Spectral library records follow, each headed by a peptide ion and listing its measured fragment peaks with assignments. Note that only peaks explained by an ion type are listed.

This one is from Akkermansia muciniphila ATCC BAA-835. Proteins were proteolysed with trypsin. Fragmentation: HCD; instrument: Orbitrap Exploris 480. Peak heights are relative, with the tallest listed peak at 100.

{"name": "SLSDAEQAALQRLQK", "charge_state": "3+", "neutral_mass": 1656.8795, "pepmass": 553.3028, "moz": [101.071,129.102,147.113,173.128,201.124,203.066,242.151,274.103,403.144,519.812,528.319,544.360,628.361,672.415,685.874,720.383,720.878,729.389,785.502,856.537,927.575,1055.630], "height": [5,16,8,100,17,5,5,7,6,4,6,6,15,11,12,4,5,60,14,20,20,9], "ann": ["immonium Q","y1-H2O","y1","a2","b2","int. SD","int. LQ","int. SDA","int. SDAE","y9-NH3(2+)","y9(2+)","y4","y11(2+)","y5","y12(2+)","y13-H2O(2+)","y13-NH3(2+)","y13(2+)","y6","y7","y8","y9"]}
Probability correct: 99%

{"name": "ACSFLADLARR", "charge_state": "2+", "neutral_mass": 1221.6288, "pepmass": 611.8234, "moz": [112.087,120.081,175.054,175.119,207.113,235.107,262.087,381.158,391.142,407.749,409.154,481.284,494.241,498.319,515.342,522.235,524.798,576.304,602.816,630.370,684.379,701.405,708.304,797.465,814.492,1031.556,1048.528], "height": [15,51,18,96,17,17,30,25,35,24,33,25,23,24,84,21,49,18,66,23,100,45,21,50,22,16,48], "ann": ["immonium R-NH3","immonium F","b2","y1","int. SF-CO","int. SF","b3","a4","b4-H2O","y7(2+)","b4","y8(2+)","a5","y4-NH3","y4","b5","y9(2+)","y10(2+)","p-H2O(2+)","y5","y6-NH3","y6","b7","y7-NH3","y7","y9-NH3","b10"]}
Probability correct: 99%